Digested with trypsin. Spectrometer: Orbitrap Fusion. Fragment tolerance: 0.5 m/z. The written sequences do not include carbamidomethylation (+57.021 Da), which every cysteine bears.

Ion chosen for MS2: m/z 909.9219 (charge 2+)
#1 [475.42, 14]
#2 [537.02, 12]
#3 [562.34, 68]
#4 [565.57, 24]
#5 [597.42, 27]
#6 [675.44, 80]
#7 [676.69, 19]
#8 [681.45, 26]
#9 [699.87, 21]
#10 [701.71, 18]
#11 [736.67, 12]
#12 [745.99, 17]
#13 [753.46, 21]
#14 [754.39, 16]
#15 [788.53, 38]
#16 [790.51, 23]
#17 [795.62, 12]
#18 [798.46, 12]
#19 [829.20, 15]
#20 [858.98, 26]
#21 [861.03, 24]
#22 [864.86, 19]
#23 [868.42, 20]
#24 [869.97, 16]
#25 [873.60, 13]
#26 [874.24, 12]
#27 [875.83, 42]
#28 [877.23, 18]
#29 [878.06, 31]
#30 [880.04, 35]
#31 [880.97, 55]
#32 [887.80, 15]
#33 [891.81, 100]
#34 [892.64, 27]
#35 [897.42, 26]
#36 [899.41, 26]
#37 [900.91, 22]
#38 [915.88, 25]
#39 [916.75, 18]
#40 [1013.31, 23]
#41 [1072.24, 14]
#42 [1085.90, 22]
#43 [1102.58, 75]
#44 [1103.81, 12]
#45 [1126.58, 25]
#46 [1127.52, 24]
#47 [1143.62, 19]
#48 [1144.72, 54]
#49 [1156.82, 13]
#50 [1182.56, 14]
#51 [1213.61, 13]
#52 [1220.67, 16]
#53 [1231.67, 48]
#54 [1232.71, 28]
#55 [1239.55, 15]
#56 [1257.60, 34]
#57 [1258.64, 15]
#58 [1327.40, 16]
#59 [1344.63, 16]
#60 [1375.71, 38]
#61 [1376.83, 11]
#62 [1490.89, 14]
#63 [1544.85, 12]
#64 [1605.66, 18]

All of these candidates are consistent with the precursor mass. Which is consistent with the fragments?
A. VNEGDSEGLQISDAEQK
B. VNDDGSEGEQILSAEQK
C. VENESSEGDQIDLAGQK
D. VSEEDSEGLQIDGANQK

Which one? B, VNDDGSEGEQILSAEQK. A count of matched b and y ions gives 7 for A, 15 for B, 2 for C and 2 for D.

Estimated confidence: 0.99
Ion assignments: y6 at 675.44, y10 at 1102.58, y5 at 562.34, b11 at 1144.72, y11 at 1231.67, y7 at 788.53, y13 at 1375.71, b12 at 1257.60, y11 isotope at 1232.71, b11-H2O at 1126.58, parent-H2O++ at 900.91, y15 at 1605.66, y14++ at 745.99, b13 at 1344.63, b12 isotope at 1258.64, b12-H2O at 1239.55, y4 at 475.42, y14 at 1490.89, y11-H2O at 1213.61, b15 at 1544.85, y13 isotope at 1376.83